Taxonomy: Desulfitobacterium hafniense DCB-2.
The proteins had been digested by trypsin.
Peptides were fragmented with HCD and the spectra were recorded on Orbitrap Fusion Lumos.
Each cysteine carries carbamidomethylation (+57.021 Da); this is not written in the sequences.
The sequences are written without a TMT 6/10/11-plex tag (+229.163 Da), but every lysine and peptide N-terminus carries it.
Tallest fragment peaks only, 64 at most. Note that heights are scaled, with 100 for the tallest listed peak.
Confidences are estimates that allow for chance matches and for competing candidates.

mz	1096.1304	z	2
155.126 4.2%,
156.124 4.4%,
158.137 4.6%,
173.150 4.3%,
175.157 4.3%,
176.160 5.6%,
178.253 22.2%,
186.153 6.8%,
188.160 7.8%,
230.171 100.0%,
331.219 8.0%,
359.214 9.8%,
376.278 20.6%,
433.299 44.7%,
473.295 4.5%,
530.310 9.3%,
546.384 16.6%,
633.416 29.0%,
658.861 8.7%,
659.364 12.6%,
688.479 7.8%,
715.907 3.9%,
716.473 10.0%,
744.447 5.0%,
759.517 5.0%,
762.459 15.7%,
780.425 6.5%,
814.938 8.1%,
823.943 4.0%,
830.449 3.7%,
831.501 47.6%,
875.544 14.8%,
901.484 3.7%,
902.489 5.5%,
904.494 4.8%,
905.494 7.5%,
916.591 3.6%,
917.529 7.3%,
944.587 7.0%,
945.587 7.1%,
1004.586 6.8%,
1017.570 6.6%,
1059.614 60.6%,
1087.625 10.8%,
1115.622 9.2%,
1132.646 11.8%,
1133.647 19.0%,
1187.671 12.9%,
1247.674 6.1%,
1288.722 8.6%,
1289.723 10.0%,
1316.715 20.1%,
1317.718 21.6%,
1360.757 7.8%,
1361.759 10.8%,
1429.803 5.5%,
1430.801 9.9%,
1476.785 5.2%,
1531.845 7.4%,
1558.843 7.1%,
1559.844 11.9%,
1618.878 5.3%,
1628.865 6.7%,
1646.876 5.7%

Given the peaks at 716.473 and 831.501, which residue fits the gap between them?
The interval measures 115.028 and matches aspartate (D), residue mass 115.027.

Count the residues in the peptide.
Number of residues: 13.

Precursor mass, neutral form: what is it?
It is 2190.246 Da, since (m/z − 1.00728) × 2 gives that value.

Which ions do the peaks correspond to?
y1 +K (376.278) | y2 +G (433.299) | y3 +L (546.384) | y4 +S (633.416) | y5 +E (762.459) | y6 +L (875.544) | y7 +E (1004.586) | y8 +Q (1132.646) | y9 +D (1247.674) | y10 +L (1360.757) | b1 +E (359.214) | b2 +K (716.473) | b3 +D (831.501) | b4 +L (944.587) | b5 +D (1059.614) | b6 +Q (1187.671) | b7 +E (1316.715) | b7^2 (658.861) | b8 +L (1429.803) | b9 +E (1558.843) | y5-H2O (744.447) | y8-NH3 (1115.622) | a1 (331.219) | a2 (688.479) | a4 (916.591) | a7 (1288.722) | precursor-NH3^2 (1087.625) | int. KD (473.295) | cleaved tag (230.171) | b7^2 13C (659.364) | b4 13C (945.587) | a7 13C (1289.723) | b7 13C (1317.718) | y10 13C (1361.759) | b9 13C (1559.844)

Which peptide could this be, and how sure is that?
1. EKDLDQELESLGK, firm, 99%

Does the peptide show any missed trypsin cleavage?
1 skipped, after K2.